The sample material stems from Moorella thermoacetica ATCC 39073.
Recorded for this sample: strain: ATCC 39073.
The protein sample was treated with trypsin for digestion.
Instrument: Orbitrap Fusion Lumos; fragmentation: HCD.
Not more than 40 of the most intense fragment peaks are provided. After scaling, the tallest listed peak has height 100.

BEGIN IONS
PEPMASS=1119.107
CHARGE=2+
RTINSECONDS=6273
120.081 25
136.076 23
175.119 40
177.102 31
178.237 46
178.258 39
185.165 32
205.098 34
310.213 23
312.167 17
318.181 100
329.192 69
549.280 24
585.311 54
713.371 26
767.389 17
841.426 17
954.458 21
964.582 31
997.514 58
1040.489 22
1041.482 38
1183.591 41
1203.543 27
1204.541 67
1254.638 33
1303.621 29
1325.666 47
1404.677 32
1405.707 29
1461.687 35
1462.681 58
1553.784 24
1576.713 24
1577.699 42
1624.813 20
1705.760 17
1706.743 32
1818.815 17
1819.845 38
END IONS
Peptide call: LLTITAADIAAWGVQGAPQQGR
Match confidence: 90%
Elemental formula: C99H161N29O30
Calculated monoisotopic mass: 2236.1964 Da
Explained intensity: 27%
Cleavages seen: 10 of 21
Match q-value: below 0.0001
Ions assigned:
- 175.119: y1
- 310.213: b3-H2O
- 585.311: y5
- 713.371: y7
- 841.426: y8
- 997.514: y10
- 1183.591: y11
- 1254.638: y12
- 1325.666: y13
- 1553.784: y15
- 1624.813: y16
Likely also present: GFLVLEDGTVYSGEAFGYPGR (2+), giving b2 205.098, b3 318.181, y3 329.192, y5 549.280, y11 1203.543